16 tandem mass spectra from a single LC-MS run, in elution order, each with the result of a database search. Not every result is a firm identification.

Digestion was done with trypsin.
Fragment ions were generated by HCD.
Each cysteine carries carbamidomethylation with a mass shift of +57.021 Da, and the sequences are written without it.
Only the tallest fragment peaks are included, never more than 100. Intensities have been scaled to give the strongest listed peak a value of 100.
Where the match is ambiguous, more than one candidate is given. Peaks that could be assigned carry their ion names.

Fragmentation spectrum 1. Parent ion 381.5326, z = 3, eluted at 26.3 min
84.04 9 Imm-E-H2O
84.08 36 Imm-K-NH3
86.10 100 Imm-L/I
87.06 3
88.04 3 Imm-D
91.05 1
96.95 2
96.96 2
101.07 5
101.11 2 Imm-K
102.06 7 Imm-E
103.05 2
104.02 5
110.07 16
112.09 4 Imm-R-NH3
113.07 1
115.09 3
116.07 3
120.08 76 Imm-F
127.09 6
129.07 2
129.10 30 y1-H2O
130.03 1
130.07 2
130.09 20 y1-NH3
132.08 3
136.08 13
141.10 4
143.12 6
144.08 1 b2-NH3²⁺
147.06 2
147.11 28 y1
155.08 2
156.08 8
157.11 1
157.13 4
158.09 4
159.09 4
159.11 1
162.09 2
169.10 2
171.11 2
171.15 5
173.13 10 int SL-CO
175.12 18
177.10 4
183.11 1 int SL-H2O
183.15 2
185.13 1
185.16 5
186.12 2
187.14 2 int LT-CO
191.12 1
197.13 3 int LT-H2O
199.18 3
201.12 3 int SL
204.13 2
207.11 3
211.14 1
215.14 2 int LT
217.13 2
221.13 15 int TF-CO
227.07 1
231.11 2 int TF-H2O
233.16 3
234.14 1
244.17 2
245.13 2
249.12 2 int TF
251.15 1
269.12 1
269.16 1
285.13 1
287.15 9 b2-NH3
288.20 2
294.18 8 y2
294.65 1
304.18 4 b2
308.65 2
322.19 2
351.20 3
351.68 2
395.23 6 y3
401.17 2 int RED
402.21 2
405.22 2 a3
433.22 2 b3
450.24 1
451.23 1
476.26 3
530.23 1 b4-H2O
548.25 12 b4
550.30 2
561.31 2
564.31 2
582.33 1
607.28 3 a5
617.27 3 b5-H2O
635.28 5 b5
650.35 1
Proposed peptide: FREDSLTFK
Confidence: good
Competing matches: none in contention
Theoretical neutral mass: 1141.5768 Da; Residues whose order the peaks leave open: F1-R2

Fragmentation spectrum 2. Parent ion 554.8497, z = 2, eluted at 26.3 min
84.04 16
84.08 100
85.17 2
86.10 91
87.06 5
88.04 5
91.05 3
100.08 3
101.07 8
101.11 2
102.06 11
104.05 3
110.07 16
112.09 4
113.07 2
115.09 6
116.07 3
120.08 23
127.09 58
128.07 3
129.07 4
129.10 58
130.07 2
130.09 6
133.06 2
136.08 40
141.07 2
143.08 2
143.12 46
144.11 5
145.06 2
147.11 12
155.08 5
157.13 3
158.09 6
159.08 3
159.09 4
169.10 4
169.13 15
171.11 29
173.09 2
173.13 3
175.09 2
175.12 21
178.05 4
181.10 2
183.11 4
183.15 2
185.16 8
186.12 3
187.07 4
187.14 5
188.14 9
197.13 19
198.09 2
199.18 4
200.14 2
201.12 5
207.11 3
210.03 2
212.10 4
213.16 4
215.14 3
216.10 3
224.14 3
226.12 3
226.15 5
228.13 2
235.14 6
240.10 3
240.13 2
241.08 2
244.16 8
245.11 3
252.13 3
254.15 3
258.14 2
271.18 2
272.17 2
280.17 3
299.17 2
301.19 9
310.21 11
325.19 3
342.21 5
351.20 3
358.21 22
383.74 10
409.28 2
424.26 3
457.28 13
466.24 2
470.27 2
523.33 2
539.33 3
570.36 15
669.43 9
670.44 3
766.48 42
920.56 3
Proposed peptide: unassigned

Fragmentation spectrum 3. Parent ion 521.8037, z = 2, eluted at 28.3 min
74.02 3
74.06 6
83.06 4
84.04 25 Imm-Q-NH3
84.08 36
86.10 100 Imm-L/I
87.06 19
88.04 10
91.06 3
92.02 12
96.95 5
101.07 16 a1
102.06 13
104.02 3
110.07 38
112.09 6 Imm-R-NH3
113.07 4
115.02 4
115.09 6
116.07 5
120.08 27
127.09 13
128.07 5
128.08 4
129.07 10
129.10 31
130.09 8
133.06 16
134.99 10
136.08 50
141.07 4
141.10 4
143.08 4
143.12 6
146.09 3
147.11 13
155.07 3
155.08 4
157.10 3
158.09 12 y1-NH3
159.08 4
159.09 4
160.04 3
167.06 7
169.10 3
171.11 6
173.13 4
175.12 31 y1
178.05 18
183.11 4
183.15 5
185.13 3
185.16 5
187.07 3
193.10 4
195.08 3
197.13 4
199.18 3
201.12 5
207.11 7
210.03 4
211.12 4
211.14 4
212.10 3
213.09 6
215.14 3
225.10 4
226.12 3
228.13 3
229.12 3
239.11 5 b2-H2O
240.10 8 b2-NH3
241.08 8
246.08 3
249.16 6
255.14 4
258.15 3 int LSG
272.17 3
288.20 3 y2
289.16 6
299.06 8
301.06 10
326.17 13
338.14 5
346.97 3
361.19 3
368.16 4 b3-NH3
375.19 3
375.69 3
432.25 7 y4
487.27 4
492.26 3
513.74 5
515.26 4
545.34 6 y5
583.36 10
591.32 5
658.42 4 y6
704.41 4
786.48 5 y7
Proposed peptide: QQQLLSGLR
Confidence: fair
Competing matches: QQQLLSGIR (speculative)
The I/L forms fit the peaks equally well.

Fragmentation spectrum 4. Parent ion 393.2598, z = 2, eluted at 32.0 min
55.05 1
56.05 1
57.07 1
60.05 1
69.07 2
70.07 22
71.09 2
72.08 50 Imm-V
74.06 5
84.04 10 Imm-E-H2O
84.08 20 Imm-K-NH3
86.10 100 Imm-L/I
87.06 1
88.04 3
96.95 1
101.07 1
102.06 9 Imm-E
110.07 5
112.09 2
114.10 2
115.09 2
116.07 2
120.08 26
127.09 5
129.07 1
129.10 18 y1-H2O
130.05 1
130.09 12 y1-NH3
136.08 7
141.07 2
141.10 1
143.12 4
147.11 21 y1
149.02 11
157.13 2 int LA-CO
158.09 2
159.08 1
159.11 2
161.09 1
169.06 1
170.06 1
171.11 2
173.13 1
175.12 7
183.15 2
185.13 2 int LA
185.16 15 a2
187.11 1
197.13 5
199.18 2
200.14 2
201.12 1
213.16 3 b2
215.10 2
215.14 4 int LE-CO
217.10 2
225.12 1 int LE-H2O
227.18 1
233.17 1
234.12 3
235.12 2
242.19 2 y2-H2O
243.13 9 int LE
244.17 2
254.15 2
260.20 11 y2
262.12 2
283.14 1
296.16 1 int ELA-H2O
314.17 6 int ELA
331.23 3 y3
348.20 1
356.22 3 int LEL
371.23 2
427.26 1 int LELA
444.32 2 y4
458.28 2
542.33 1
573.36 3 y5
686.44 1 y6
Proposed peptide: VLELALK
Confidence: good
Competing matches: none in contention
Theoretical neutral mass: 784.5058 Da; Residues whose order the peaks leave open: none

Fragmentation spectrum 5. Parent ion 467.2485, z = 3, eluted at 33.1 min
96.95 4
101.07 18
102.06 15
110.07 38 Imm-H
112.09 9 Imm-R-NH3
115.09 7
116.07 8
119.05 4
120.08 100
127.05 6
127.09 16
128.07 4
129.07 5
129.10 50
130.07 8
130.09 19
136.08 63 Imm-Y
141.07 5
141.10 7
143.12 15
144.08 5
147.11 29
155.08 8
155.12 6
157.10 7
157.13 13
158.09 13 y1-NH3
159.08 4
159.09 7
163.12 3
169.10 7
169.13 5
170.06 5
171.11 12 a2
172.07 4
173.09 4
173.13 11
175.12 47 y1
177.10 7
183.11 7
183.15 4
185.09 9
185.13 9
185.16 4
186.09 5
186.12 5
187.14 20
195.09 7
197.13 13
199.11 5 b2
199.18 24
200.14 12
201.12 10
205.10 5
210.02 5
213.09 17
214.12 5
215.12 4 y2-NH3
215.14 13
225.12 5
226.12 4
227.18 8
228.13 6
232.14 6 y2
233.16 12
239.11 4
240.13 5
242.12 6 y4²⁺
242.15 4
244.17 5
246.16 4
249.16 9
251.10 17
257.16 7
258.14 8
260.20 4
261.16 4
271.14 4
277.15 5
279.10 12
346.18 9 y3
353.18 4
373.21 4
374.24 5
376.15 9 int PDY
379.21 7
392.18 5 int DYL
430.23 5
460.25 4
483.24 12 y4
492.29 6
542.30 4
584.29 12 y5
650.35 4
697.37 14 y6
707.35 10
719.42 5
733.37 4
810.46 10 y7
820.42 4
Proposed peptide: TPDYLLLTHNGR
Confidence: firm
Competing matches: none in contention
Theoretical neutral mass: 1398.7256 Da; Residues whose order the peaks leave open: T1-P2, D3-L5

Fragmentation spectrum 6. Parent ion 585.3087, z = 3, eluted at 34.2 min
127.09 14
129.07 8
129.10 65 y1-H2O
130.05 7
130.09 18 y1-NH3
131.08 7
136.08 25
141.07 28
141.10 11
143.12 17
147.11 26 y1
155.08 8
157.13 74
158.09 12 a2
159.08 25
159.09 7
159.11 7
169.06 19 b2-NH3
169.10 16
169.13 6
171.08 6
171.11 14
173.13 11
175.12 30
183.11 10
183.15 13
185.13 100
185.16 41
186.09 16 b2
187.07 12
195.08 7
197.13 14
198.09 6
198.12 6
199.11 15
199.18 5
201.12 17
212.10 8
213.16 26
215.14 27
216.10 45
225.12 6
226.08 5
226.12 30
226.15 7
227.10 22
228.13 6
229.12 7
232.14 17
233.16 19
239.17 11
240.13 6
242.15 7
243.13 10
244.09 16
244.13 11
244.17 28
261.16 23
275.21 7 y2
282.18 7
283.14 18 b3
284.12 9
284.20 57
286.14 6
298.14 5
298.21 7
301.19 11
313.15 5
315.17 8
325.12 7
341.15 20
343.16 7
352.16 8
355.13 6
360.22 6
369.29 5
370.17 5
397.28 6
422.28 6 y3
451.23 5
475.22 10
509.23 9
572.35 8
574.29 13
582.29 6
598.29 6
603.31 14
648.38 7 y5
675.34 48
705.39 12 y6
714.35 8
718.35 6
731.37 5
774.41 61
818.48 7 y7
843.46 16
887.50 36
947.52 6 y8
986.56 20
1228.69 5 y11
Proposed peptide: ANPENPAIELGPEFKK
Confidence: good
Competing matches: none in contention
Theoretical neutral mass: 1752.9046 Da; Residues whose order the peaks leave open: A1-N2, E4-N5, P6-I8, P12-E13

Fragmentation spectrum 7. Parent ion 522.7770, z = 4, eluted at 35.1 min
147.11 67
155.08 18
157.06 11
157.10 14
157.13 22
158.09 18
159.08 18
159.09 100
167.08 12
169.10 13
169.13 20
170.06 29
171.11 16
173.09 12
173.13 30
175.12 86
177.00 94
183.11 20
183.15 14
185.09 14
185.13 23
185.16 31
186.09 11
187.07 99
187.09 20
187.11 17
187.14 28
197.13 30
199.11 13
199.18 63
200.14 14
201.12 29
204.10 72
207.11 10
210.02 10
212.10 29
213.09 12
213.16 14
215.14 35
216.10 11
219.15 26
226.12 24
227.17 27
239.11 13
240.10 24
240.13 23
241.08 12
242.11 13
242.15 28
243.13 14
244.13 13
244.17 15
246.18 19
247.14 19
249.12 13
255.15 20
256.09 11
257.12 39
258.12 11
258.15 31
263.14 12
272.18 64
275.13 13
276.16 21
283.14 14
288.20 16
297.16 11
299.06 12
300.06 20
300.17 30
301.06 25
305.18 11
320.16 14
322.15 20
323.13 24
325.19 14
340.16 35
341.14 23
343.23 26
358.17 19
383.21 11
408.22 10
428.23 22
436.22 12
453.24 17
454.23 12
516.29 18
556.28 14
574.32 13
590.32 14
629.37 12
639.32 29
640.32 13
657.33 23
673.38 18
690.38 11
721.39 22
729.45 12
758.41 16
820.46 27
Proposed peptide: not identified

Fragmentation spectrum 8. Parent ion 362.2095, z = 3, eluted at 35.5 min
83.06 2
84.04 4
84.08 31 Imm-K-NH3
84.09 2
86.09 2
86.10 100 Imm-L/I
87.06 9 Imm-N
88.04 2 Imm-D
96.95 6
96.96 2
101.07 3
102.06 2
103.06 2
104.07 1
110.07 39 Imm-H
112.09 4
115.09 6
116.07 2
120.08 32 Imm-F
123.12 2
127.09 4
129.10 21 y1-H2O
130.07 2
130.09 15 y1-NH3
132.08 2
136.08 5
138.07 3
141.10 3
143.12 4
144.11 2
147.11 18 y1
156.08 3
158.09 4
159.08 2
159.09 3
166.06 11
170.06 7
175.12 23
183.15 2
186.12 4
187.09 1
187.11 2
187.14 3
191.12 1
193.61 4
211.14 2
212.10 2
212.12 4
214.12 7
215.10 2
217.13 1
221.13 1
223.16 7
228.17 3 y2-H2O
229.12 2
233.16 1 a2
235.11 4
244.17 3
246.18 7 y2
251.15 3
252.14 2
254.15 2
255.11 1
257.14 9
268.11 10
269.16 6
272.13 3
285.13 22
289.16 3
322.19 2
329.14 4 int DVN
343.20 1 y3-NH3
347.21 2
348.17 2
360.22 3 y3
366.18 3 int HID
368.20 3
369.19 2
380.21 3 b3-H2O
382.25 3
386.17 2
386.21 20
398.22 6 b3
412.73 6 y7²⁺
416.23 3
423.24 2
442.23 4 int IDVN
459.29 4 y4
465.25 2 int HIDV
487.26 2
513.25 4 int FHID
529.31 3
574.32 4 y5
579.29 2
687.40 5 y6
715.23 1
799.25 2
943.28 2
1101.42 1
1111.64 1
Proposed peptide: LFHIDVNVK
Confidence: fair
Competing matches: LFHLDVNVK (speculative)
The I/L forms fit the peaks equally well.

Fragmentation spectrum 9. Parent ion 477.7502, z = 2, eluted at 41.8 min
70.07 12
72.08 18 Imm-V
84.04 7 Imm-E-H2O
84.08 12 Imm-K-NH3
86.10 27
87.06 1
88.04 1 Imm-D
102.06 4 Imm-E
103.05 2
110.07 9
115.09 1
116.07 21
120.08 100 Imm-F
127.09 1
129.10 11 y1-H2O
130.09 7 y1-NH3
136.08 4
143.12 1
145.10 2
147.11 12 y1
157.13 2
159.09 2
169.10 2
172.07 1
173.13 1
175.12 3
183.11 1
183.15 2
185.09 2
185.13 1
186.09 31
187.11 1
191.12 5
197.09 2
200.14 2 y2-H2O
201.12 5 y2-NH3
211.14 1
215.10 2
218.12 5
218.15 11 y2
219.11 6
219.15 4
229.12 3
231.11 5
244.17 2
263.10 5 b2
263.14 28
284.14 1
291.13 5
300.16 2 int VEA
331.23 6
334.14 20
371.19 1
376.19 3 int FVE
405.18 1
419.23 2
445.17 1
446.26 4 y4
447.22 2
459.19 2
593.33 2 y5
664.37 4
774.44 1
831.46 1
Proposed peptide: FDVFVEAK
Confidence: fair
Competing matches: none in contention

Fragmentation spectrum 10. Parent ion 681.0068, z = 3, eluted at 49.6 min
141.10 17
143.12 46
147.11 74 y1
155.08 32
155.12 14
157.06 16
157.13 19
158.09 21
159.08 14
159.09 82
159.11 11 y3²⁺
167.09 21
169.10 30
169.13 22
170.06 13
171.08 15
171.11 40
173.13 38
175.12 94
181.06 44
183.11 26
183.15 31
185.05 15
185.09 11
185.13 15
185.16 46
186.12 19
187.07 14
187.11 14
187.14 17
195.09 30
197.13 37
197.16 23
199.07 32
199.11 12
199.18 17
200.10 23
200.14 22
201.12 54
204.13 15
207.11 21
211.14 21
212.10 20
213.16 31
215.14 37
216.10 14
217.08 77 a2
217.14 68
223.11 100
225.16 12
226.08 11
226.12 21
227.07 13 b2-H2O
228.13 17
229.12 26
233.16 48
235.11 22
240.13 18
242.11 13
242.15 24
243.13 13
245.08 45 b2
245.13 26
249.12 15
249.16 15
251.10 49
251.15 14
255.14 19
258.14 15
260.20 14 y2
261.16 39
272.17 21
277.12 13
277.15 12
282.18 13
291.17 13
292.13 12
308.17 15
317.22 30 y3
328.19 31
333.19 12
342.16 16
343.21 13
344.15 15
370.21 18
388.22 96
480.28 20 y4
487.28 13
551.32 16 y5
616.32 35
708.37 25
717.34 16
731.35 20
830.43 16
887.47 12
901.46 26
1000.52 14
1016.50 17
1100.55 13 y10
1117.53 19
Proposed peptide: DENFGHLKSSDFLAYGIK
Confidence: fair
Competing matches: none in contention

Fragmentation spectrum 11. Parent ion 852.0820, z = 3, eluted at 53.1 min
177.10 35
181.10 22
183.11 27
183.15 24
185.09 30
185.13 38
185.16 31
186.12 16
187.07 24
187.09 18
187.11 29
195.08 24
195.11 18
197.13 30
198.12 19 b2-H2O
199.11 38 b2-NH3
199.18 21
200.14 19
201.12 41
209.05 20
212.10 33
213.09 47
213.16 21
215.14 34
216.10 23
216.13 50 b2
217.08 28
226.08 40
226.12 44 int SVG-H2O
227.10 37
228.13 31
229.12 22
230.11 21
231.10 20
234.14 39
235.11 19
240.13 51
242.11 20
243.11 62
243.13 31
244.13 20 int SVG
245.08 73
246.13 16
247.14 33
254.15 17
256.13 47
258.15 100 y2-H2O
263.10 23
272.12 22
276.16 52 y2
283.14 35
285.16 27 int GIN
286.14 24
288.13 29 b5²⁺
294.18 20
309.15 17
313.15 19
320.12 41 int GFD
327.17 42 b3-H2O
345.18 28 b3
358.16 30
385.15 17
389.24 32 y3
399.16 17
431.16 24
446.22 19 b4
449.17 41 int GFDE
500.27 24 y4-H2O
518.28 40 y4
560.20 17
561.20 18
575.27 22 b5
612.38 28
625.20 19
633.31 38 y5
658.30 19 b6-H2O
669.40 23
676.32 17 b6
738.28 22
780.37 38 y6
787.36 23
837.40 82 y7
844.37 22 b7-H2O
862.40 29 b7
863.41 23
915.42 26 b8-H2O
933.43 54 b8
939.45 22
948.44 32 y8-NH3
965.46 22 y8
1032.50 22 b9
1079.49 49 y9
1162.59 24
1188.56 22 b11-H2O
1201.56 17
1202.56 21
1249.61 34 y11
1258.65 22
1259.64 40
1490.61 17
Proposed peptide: SKETETWAVSSVGINQGFDEIEK
Confidence: firm
Competing matches: none in contention
Theoretical neutral mass: 2553.2235 Da; Residues whose order the peaks leave open: S1-K2, S10-V12, G13-I14, E22-K23

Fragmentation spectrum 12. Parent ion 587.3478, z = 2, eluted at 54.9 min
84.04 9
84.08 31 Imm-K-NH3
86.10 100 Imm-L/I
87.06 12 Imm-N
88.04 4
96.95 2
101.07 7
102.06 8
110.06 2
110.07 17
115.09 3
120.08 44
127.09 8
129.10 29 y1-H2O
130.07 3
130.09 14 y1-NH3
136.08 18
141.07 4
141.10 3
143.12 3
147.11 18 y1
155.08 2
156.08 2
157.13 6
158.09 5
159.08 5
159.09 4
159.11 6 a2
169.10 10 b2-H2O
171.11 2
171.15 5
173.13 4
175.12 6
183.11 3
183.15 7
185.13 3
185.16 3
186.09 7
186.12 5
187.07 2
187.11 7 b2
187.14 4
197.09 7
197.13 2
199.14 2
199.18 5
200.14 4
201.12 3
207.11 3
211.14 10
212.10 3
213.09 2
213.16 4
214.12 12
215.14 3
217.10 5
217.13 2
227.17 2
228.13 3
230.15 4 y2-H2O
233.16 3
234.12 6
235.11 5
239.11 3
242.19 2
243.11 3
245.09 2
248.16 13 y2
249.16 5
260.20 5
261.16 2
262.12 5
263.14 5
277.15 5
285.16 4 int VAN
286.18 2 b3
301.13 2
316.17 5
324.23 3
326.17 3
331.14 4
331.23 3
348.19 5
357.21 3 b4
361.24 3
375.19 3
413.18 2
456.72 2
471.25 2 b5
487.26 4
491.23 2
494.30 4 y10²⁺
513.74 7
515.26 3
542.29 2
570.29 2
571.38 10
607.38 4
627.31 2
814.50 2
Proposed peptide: SVVANVALATTK
Confidence: speculative
Competing matches: none in contention

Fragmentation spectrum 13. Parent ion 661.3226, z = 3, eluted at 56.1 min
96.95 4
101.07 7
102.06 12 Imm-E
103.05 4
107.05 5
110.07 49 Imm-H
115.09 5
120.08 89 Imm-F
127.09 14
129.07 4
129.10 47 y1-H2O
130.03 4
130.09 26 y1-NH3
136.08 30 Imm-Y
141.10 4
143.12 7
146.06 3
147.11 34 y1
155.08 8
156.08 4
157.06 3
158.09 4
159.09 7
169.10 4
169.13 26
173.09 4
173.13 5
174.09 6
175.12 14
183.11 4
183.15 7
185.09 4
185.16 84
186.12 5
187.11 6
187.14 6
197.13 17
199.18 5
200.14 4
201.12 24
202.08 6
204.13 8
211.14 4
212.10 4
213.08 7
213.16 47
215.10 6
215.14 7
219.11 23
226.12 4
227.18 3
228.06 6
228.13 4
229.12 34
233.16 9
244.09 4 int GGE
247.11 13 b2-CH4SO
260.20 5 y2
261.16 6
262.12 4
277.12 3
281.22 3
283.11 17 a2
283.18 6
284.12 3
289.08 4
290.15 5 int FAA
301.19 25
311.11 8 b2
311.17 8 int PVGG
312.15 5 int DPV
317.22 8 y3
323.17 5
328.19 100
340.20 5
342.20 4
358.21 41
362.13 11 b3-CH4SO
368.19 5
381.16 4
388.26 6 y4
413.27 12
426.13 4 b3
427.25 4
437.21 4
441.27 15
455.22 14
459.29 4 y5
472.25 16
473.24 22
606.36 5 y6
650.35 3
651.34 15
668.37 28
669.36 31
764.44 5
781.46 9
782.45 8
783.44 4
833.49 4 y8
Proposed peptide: M[+15.9949]YDPVGGEHFNIFAAGLK
Confidence: fair
Competing matches: none in contention
Probable second peptide in the scan: LVDLVIPVNGPGK [z=2] - y2 204.13, b2 213.16, y3 301.19, b3 328.19, y4 358.21, b4 441.27, y5 472.25, y7 668.37, y8 781.46

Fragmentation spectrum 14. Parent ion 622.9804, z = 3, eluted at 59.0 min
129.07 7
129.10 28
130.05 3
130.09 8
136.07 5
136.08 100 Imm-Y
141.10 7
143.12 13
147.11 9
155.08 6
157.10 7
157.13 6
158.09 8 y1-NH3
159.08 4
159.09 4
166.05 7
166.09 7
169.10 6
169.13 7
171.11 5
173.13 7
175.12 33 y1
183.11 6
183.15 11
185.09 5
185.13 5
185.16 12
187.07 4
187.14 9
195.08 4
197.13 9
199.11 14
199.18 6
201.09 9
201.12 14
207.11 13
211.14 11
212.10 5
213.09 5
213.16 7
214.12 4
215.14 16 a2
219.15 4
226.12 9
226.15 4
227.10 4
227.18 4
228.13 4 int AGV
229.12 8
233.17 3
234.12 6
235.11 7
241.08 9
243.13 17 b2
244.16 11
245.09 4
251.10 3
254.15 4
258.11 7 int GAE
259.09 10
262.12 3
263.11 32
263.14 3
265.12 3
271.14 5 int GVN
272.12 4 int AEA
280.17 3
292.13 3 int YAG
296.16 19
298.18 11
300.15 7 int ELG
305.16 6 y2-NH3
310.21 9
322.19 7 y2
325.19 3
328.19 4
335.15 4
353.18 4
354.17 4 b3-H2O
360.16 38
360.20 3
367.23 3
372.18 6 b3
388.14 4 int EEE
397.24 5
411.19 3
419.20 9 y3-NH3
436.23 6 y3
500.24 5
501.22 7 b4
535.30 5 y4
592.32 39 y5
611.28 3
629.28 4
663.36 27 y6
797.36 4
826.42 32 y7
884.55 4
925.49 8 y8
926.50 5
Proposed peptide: IEEELGAEAVYAGVNFR
Confidence: firm
Competing matches: none in contention
Theoretical neutral mass: 1865.9159 Da; Residues whose order the peaks leave open: I1-E2, L5-A9

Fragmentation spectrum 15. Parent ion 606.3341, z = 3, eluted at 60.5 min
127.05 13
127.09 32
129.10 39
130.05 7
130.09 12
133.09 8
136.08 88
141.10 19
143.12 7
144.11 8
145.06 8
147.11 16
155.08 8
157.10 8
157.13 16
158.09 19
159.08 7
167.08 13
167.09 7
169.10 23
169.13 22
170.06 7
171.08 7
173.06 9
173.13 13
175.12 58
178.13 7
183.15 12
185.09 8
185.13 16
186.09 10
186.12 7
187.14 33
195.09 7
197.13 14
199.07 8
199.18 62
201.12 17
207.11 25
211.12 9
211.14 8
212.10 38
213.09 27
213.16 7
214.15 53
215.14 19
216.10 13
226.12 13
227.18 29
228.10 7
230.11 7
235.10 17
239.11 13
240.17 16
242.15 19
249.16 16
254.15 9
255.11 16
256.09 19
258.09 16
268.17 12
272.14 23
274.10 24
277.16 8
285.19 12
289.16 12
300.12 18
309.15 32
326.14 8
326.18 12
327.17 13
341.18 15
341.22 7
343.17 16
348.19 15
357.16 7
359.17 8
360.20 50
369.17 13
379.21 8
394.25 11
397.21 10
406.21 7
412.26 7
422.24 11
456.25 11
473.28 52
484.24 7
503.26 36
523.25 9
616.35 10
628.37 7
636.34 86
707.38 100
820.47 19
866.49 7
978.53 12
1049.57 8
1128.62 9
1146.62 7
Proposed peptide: unassigned

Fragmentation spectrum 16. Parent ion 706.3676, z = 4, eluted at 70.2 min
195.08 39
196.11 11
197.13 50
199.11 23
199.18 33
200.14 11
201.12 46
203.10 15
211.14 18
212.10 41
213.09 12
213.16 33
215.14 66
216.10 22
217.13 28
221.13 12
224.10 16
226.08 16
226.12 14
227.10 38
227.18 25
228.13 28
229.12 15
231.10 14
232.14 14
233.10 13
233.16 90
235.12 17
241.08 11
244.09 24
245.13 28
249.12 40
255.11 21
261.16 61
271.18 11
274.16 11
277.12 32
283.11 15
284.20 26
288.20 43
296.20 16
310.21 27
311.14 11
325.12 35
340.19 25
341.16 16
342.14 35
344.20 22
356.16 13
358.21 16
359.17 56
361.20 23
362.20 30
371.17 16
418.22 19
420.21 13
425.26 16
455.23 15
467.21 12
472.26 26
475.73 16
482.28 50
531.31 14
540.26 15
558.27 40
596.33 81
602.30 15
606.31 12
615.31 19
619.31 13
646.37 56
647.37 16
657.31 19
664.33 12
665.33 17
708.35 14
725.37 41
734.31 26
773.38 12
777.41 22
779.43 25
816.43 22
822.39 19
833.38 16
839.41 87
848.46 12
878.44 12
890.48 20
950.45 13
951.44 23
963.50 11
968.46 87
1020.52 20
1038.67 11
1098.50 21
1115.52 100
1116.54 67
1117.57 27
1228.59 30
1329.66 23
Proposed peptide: unassigned